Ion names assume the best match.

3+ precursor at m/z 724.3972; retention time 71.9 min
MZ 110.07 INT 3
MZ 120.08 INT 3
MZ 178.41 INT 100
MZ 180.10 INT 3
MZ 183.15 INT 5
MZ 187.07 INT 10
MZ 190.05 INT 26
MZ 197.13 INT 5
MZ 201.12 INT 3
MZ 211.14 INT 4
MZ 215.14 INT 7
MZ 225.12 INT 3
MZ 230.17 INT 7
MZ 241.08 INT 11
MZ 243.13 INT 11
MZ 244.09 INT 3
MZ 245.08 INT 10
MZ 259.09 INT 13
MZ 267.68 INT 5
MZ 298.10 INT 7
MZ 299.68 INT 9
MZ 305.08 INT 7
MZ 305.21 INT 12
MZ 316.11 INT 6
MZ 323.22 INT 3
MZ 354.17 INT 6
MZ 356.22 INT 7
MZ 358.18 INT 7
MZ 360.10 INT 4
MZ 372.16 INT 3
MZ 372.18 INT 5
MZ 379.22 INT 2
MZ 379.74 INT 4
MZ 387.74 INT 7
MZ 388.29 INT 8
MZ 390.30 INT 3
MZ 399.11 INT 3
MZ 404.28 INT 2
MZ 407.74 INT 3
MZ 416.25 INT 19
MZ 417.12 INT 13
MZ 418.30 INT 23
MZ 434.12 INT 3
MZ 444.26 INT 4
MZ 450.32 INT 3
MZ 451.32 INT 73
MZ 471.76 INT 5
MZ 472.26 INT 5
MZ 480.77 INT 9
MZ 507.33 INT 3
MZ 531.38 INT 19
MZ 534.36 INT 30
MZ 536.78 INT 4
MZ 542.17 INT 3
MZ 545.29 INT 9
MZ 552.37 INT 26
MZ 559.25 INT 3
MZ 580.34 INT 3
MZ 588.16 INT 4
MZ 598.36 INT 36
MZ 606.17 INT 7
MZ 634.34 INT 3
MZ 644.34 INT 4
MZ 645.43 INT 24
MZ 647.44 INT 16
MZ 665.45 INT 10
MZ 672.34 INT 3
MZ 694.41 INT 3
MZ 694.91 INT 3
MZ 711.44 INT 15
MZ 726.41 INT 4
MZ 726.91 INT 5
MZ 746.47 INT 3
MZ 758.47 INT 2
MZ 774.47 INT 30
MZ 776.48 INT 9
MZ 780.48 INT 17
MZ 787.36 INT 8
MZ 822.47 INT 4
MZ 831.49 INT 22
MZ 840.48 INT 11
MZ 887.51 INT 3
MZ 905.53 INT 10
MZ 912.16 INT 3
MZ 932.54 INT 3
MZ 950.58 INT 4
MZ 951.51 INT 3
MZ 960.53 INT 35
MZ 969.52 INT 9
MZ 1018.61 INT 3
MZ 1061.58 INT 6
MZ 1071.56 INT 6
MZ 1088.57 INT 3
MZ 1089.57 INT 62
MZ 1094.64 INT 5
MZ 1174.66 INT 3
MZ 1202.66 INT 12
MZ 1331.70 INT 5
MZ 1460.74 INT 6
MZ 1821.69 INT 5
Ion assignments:
- 451.32: y1 +K(+304.21)
- 598.36: y2 +M(+15.99)
- 299.68: y2^2
- 711.44: y3 +L
- 356.22: y3^2
- 840.48: y4 +E
- 969.52: y5 +E
- 418.30: b1 +(+304.21)-L
- 531.38: b2 +L
- 645.43: b3 +N
- 774.47: b4 +E
- 831.49: b5 +G
- 960.53: b6 +E
- 1089.57: b7 +E
- 1202.66: b8 +L
- 1331.70: b9 +E
- 1460.74: b10 +E
- 534.36: y2-CH4SO
- 580.34: y2-H2O
- 267.68: y2-CH4SO^2
- 647.44: y3-CH4SO
- 694.41: y3-NH3
- 776.48: y4-CH4SO
- 822.47: y4-H2O
- 905.53: y5-CH4SO
- 951.51: y5-H2O
- 1018.61: y6-CH4SO
- 1071.56: b7-H2O
- 390.30: a1
- 746.47: a4
- 932.54: a6
- 1061.58: a7
- 1174.66: a8
- 187.07: internal-EG
- 215.14: internal-EL-CO
- 225.12: internal-EL-H2O
- 241.08: internal-EE-H2O
- 243.13: internal-EL
- 244.09: internal-NE
- 259.09: internal-EE
- 298.10: internal-EGE-H2O
- 316.11: internal-EGE
- 354.17: internal-EEL-H2O
- 372.18: internal-EEL
- 305.21: intact tag
Leading candidate: (+304.21)-LLNEGEELEELM(+15.99)K(+304.21) 0.99
PTMs: a TMTpro tag on the N-terminus, oxidation on M12 and a TMTpro tag on K13
Chemical formula: C82[13C]14H161N17[15N]4O32S
Precursor error: +0.4 ppm
Share of listed intensity explained: 59%
Backbone bonds with an ion: 12 of 12
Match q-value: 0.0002
Organism: Homo sapiens
Observed mass: 2170.170 Da
Specificity: one end was not made by the enzyme
Residues whose order the peaks leave open: none

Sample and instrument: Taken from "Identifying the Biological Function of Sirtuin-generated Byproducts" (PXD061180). The biological material was derived from Homo sapiens. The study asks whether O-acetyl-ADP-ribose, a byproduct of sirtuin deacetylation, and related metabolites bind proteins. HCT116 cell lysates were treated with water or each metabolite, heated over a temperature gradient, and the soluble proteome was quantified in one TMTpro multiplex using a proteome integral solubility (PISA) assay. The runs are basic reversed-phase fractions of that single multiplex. Digestion was done with trypsin. Fragmentation was carried out by HCD, with Orbitrap Fusion Lumos as the instrument.